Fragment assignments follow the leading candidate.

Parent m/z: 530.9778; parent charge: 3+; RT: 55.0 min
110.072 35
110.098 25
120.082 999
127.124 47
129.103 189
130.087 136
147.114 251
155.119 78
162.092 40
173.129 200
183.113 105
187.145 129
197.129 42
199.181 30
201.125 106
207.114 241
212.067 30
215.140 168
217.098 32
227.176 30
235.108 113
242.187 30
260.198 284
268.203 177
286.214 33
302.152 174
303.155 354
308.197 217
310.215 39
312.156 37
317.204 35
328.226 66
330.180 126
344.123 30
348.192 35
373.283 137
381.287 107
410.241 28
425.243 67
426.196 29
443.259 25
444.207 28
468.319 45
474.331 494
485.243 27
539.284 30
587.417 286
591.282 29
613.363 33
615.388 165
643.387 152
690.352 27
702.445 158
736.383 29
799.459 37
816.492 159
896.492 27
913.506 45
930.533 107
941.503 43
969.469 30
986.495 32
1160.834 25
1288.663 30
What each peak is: 147.114 -> y1, 260.198 -> y2, 373.283 -> y3, 187.145 -> y3^2+, 474.331 -> y4, 587.417 -> y5, 702.445 -> y6, 816.492 -> y7, 930.533 -> y8, 235.108 -> b2, 348.192 -> b3, 129.103 -> y1-H2O, 130.087 -> y1-NH3, 242.187 -> y2-H2O, 799.459 -> y7-NH3, 913.506 -> y8-NH3, 613.363 -> y11-H2O^2+, 217.098 -> b2-H2O, 330.180 -> b3-H2O, 643.387 -> b6-H2O, 986.495 -> b9-H2O, 207.114 -> a2, 173.129 -> internal-SI-CO, 183.113 -> internal-SI-H2O, 197.129 -> internal-LT-H2O, 199.181 -> internal-IL-CO, 201.125 -> internal-SI, 215.140 -> internal-LT, 227.176 -> internal-IL, 310.215 -> internal-ILT-H2O, 328.226 -> internal-ILT, 344.123 -> internal-NND, 120.082 -> Imm-F
Putative IDs:
  FSILTVNNDITLLK - 99%
Elemental formula: C73H123N17O22
Error: +5.5 ppm
Bonds covered: 10 of 13
Observed mass: 1589.912 Da
Order not shown by the fragments: F1-S2, L4-V6

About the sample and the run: The sample was obtained from Homo sapiens. Digest: trypsin. For these spectra the fragmentation method was HCD.